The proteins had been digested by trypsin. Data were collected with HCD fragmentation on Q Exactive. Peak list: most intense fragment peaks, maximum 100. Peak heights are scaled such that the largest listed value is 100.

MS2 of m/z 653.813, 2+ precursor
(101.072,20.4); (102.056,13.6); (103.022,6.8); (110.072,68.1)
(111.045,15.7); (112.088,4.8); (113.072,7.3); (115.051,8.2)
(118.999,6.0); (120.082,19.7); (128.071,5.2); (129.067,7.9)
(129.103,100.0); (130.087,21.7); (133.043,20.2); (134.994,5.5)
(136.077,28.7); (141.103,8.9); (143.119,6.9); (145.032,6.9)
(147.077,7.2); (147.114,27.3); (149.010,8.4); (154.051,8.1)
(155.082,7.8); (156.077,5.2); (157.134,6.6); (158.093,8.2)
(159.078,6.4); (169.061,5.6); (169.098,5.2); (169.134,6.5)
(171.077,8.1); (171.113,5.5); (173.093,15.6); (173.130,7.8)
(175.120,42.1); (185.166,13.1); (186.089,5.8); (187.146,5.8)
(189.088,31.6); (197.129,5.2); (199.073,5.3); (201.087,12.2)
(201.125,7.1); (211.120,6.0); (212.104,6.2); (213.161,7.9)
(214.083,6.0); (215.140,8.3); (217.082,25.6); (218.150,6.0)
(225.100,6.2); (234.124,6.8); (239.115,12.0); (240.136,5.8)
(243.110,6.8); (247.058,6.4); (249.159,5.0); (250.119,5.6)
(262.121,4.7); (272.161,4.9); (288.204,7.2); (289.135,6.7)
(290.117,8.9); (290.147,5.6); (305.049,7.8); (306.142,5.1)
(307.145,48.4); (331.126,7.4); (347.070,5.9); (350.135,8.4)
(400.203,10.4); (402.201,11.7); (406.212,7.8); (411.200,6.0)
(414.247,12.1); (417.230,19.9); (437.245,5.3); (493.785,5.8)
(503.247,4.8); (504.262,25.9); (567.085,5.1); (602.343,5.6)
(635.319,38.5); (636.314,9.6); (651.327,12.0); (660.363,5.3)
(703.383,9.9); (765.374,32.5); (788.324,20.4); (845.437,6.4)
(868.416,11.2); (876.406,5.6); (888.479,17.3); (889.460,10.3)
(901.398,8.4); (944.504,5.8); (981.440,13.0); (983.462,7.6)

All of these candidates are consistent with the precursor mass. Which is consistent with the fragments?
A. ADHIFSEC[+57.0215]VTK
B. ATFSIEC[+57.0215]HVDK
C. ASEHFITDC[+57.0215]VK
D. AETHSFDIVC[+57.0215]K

The answer is AETHSFDIVC[+57.0215]K, option D. Matches among the b and y ions: 2 for A, 2 for B, 4 for C and 8 for D.

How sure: very strong
Labelled peaks:
147.114 → y1+
307.145 → y2+
406.212 → y3+
868.416 → y7+
503.247 → y8++
201.087 → b2+
788.324 → b7+
901.398 → b8+
129.103 → y1-H2O+
130.087 → y1-NH3+
289.135 → y2-H2O+
290.117 → y2-NH3+
173.093 → a2+
350.135 → internal SFD
102.056 → imm(E)
110.072 → imm(H)
120.082 → imm(F)
133.043 → imm(C(cam))